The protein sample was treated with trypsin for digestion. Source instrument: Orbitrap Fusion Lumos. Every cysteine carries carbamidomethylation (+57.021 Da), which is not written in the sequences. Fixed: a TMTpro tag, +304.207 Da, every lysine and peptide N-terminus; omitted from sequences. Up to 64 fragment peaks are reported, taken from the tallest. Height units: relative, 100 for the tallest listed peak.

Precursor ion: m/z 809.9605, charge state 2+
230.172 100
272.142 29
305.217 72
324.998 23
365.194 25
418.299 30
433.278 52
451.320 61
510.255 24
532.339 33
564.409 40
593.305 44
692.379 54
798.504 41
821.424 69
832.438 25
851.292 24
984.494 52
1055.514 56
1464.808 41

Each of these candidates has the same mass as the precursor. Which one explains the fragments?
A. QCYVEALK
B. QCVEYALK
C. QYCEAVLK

(B)
b and y ions with a match: 6 for A, 9 for B and 4 for C.

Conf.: very high, 99%
Marked peaks:
- 305.22: tag ion
- 433.28: b(1)
- 451.32: y(1)
- 564.41: y(2)
- 593.31: b(2)
- 692.38: b(3)
- 798.50: y(4)
- 821.42: b(4)
- 984.49: b(5)
- 1055.51: b(6)